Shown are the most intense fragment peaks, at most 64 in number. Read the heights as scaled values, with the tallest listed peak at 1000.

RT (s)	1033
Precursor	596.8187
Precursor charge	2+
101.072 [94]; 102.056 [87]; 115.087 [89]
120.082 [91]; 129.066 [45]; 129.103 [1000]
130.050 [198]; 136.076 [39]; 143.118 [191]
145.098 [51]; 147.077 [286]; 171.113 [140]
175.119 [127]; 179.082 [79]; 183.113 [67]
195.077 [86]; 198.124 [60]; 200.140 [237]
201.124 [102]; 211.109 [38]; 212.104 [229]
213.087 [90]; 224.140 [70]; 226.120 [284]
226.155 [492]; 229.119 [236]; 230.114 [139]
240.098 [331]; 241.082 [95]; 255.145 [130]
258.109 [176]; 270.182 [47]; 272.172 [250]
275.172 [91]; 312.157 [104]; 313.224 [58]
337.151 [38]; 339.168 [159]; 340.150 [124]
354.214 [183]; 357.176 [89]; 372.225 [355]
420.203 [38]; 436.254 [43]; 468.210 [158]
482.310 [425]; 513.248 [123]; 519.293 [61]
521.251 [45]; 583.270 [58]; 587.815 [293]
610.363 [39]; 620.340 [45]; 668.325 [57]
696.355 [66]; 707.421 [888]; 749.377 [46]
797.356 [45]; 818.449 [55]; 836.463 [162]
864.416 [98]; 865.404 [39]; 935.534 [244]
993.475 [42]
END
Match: QEVEPQPIPR
Est. probability: 0.99
Precursor mass error: -1.6 ppm; Cleavages seen: 7 of 9; Protein's organism: Salmo salar; Residues the ladder does not order: Q1-E2, P7-I8
Labelled peaks:
mz,ion
707.421,y6+
482.310,y4+
240.098,b2-H2O+
587.815,precursor-H2O++
226.120,int(PQ)
272.172,y2+
935.534,y8+
229.119,int(EV)
354.214,y6++
258.109,b2+
836.463,y7+
339.168,b3-H2O+
468.210,b4-H2O+
230.114,a2+
255.145,y2-NH3+
175.119,y1+
340.150,b3-NH3+
201.124,int(EV-CO)
241.082,b2-NH3+
101.072,a1+
357.176,b3+
102.056,Imm-E
198.124,int(PQ-CO)
583.270,b5+
818.449,y7-H2O+
436.254,int(PQPI)
610.363,y5+
211.109,int(EV-H2O)

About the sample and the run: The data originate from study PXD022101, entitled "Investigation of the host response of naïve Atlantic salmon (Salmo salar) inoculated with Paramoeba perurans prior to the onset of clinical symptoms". Origin (species): Salmo salar. Sample details: material: blood serum. Proteins were proteolysed with trypsin. Mass spectrometer Q Exactive, fragmentation HCD.